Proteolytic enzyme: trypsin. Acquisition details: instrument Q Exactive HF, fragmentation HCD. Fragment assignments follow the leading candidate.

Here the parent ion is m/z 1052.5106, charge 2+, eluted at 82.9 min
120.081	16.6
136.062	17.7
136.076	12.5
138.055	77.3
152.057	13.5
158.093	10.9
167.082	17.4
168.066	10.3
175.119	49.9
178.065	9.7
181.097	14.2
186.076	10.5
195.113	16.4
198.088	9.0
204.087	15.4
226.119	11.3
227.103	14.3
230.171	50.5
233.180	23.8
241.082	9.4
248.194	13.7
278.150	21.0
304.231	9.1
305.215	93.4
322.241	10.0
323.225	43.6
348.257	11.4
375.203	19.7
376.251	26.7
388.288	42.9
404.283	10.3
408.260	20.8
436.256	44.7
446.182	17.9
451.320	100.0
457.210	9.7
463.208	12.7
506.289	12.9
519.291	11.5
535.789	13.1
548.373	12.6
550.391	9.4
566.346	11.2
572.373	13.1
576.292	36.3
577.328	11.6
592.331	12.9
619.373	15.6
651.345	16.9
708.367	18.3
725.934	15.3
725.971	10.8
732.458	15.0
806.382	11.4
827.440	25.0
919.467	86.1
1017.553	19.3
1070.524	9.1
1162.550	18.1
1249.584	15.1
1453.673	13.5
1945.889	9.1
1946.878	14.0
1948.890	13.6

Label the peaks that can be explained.
y1: 175.12
y3: 463.21
y4: 576.29
y6: 806.38
y7: 919.47
y10: 1162.55
y11: 1249.58
y13: 1453.67
b1: 436.26
b3: 651.35
b4: 708.37
b8: 1070.52
y1-NH3: 158.09
y3-NH3: 446.18
b2-H2O: 519.29
a1: 408.26
imm. F: 120.08
cleaved tag: 305.22

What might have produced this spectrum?
  [TMTpro]-MTNGFSGADLTEIC[Carbamidomethyl]QR 99%

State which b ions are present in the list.
b1, b3, b4 and b8.

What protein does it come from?
Transitional endoplasmic reticulum ATPase (Vcp, Q01853), residues 678 to 693.

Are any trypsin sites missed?
Zero missed sites.

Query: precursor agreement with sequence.
The theoretical m/z is 1052.5098, which gives an error of +0.8 ppm.